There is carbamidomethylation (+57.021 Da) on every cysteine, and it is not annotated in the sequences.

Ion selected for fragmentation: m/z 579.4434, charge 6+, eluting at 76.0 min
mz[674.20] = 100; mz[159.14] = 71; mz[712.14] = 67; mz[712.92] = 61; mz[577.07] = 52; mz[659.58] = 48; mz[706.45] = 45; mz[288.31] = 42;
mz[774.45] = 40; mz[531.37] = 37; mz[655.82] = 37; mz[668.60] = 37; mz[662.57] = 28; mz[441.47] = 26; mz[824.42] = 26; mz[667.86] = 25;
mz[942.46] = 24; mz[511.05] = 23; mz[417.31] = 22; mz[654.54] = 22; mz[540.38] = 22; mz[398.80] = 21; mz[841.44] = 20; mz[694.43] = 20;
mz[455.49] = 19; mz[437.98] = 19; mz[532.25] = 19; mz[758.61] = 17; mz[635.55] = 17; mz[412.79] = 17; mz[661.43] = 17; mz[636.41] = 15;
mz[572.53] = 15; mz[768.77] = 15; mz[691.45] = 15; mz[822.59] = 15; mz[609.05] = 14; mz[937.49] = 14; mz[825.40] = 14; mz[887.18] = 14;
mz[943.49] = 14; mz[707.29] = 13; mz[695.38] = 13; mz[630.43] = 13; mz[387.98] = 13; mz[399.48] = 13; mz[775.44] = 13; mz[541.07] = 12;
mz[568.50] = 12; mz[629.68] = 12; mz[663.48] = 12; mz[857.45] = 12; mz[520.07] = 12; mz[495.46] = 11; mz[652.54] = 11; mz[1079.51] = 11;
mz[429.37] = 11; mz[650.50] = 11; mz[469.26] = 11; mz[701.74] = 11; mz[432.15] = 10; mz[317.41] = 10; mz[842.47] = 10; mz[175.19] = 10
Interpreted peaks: 175.19 [y1 +R], 288.31 [y2 +L], 417.31 [y3 +E], 531.37 [y4 +N], 694.43 [y5 +Y], 841.44 [y6 +F], 942.46 [y7 +T], 1079.51 [y8 +H], 540.38 [y8^2], 609.05 [y9^2 +H], 758.61 [y11^2 +IW], 822.59 [y12^2 +K], 887.18 [y13^2 +E], 712.14 [y16^3 +DDM], 774.45 [y17^3 +W], 937.49 [b8], 520.07 [b9^2 +T], 824.42 [y6-NH3], 159.14 [Imm-W], 825.40 [y6-NH3+i], 842.47 [y6+i], 943.49 [y7+i]
Candidates, best first:
1) [+27.9949]-YPIEHGIVTNWDDMEKIWHHTFYNELR | 0.85
Precursor mass error: +0.7 ppm
Intensity explained: 37%
Bond coverage: 16 of 26
Precursor neutral mass: 3470.617 Da
Order not fixed by the main ion series: Y1-V8, D12-M14, I17-W18

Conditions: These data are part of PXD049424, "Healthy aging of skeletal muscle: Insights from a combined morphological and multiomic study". The sample was obtained from Homo sapiens. Sample details: material: skeletal muscle biopsy; clinical group: healthy (no neuromuscular disorder); extract: whole tissue protein lysate, tryptic digest. enzyme=trypsin. Note that the data were acquired on Orbitrap Fusion Lumos with HCD fragmentation. Fragment masses are of low resolution, good to about 0.5 m/z.